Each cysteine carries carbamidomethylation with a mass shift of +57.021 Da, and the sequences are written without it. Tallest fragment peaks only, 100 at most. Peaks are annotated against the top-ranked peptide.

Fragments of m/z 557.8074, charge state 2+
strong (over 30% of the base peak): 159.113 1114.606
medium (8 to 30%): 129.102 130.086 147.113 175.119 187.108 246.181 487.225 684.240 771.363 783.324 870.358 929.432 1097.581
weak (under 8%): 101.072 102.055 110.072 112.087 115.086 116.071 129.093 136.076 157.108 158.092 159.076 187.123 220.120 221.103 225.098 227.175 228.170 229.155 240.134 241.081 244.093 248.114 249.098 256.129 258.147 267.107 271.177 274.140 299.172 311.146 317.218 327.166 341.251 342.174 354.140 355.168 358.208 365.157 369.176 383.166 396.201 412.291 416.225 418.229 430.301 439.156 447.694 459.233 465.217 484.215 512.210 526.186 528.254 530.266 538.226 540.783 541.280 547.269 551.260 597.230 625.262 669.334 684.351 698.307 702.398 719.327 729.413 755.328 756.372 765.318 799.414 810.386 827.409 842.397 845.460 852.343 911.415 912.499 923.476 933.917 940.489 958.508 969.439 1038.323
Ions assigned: 101.072 = Q immonium, 112.087 = R-NH3 immonium, 157.108 = y1-H2O, 158.092 = y1-NH3, 175.119 = y1, 271.177 = y2-NH3, 396.201 = b3-NH3, 541.280 = b4, 669.334 = b5, 702.398 = y6, 756.372 = b6, 799.414 = a7, 810.386 = b7-NH3, 827.409 = b7, 912.499 = a8, 923.476 = b8-NH3, 940.489 = b8, 958.508 = y8, 1114.606 = parent
Match: RQQQQSALR (highly likely, 90%)
Elemental formula: C44H79N19O15
Monoisotopic mass: 1113.6003 Da
Error: -0.1 ppm
Matched intensity: 27%
Backbone bonds with an ion: 7 of 8
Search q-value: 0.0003
Source protein: Myosin-14 (Myh14, Q6URW6)
Residues: 830-838
Species: Mus musculus
Observed mass: 1113.600 Da

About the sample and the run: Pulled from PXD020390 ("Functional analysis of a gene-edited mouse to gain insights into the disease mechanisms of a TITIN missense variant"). Sample: Mus musculus. Sample details: material: heart. Digested with trypsin. What were the spectra measured on? Q Exactive.